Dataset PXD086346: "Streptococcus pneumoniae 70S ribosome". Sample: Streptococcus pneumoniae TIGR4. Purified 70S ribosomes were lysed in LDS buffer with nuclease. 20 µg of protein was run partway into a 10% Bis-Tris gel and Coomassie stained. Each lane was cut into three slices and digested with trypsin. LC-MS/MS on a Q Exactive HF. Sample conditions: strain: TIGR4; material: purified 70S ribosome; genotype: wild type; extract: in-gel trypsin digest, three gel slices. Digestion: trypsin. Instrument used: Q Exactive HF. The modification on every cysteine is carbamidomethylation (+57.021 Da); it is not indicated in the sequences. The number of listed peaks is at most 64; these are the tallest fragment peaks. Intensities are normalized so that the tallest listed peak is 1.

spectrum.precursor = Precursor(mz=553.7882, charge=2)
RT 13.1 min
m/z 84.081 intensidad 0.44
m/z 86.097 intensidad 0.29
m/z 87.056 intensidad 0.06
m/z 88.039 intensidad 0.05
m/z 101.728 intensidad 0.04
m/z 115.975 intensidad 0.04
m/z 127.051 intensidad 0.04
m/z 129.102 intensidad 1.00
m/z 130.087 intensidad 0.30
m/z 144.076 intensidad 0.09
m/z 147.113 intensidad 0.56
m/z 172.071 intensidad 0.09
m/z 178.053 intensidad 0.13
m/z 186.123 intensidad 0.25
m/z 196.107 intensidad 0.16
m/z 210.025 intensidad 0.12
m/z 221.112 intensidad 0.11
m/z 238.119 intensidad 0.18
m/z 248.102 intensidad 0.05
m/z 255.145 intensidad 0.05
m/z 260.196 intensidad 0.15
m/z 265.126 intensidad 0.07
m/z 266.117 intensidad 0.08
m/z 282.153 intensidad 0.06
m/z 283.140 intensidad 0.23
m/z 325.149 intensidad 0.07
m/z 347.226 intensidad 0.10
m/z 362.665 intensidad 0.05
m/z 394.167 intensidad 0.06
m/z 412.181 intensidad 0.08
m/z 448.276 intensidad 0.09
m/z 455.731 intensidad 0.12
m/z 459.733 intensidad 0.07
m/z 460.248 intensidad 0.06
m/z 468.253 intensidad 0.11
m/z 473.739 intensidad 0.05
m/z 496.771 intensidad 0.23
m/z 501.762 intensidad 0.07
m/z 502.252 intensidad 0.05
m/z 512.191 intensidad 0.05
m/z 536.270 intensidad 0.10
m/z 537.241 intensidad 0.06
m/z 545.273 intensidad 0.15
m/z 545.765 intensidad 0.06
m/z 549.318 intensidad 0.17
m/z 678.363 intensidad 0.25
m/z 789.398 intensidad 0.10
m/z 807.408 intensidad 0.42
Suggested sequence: NGKEETTSIK - firm
Modifications: none; Molecular formula: C45H79N13O19; Precursor error: +0.3 ppm; Share of listed intensity explained: 72%; Protein: Serine protease (SP_2239, A0A0H2US63); Protein positions: 374-383; Precursor neutral mass: 1105.562 Da; Stretches of unproven order: none
Explained peaks: imm(K-NH3) 84.081, imm(L/I) 86.097, a1 87.056, y1-H2O 129.102, y1-NH3 130.087, a2 144.076, y1 147.113, b2 172.071, int(GK) 186.123, y2 260.196, b3-H2O 282.153, b3-NH3 283.140, y3 347.226, b4-NH3 412.181, y4 448.276, y8(2+) 468.253, y9(2+) 496.771, prec-NH3(2+) 545.273, y5 549.318, y6 678.363, y7-H2O 789.398, y7 807.408